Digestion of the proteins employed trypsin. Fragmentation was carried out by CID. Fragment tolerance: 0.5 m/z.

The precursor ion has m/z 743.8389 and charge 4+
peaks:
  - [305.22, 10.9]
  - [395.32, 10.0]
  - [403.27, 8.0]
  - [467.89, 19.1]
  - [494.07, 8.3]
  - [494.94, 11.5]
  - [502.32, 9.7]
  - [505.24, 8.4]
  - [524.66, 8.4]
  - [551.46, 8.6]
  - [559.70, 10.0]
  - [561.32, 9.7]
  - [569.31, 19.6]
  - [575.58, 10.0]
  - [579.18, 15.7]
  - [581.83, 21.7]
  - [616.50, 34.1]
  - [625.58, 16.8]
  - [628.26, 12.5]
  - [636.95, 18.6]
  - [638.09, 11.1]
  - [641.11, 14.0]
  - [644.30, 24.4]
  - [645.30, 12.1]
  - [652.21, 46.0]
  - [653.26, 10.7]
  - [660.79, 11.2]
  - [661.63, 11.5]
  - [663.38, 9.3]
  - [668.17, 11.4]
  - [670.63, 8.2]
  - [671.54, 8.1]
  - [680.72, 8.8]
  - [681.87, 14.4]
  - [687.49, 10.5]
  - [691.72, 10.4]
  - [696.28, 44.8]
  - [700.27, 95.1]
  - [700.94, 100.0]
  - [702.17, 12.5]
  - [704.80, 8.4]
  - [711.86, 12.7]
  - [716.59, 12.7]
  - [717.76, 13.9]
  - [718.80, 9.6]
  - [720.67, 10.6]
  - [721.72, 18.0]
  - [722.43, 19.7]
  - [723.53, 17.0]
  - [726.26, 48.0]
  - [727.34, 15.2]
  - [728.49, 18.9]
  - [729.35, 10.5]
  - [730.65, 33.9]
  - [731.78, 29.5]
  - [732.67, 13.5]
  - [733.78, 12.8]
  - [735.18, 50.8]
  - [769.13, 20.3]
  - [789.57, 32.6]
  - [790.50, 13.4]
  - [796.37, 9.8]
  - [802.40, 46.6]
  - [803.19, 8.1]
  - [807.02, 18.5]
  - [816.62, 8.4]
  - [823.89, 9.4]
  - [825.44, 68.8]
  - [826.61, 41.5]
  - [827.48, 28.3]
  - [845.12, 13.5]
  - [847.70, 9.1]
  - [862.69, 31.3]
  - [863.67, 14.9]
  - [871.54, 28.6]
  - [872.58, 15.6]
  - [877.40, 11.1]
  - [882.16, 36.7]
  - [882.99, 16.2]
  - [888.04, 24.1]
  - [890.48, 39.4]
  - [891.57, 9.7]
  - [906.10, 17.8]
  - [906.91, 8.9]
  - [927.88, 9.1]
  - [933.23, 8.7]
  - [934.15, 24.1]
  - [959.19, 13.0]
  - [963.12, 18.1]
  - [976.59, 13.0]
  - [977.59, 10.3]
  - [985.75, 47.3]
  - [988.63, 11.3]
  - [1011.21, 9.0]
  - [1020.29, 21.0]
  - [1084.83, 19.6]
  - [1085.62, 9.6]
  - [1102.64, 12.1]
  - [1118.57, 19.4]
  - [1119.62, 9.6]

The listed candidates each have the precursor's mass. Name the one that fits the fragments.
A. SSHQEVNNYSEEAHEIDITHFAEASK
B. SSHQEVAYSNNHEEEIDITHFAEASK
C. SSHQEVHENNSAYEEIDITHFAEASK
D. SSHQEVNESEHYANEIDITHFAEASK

Best fit: C
How many b and y ions match? 25 for A, 25 for B, 40 for C and 24 for D.

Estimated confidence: secure
Labelled peaks:
- b17²⁺, 985.75
- y21³⁺, 802.40
- y6, 652.21
- y8, 890.48
- y11²⁺, 616.50
- y7, 789.57
- y15²⁺, 862.69
- b15²⁺, 871.54
- y10, 1118.57
- b8²⁺, 467.89
- b14²⁺, 807.02
- y17²⁺, 963.12
- y16²⁺, 906.10
- y7 iso1, 790.50
- b6, 668.17
- y3, 305.22
- y6 iso1, 653.26
- y8 iso1, 891.57
- y10 iso1, 1119.62
- y5, 505.24
- b7²⁺, 403.27